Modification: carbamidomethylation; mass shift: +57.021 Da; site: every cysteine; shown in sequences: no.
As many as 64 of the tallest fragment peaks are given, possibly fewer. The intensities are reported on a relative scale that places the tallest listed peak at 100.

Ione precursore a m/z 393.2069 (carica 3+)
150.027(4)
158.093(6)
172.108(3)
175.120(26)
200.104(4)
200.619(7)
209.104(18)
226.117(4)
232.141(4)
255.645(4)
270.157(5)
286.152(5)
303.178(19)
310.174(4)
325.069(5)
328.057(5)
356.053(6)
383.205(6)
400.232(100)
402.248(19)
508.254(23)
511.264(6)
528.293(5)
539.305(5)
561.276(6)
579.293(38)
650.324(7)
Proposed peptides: {"HALGEAAQPAGR": "99%"}
Modifications: none
Monoisotopic mass: 1176.6000 Da
Precursor mass error: -0.9 ppm
Cleavages seen: 8 of 11
Species: Ruegeria pomeroyi
Residues the ladder does not order: H1-A2, L3-E5
Fragment annotation:
158.093: y1-NH3
172.108: int AQ-CO
175.120: y1
200.104: int AQ
200.619: y4++
209.104: b2
226.117: int QP
232.141: y2
286.152: y3-NH3
303.178: y3
383.205: y4-NH3
400.232: y4
508.254: b5
511.264: y5-NH3
528.293: y5
561.276: b6-H2O
579.293: b6
650.324: b7

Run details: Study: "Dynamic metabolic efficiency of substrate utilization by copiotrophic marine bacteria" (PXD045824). Species in the dataset: Alteromonas macleodii and Ruegeria pomeroyi DSS-3. Proteins were subjected to digestion with trypsin. Measurements were performed with Orbitrap Fusion as the instrument.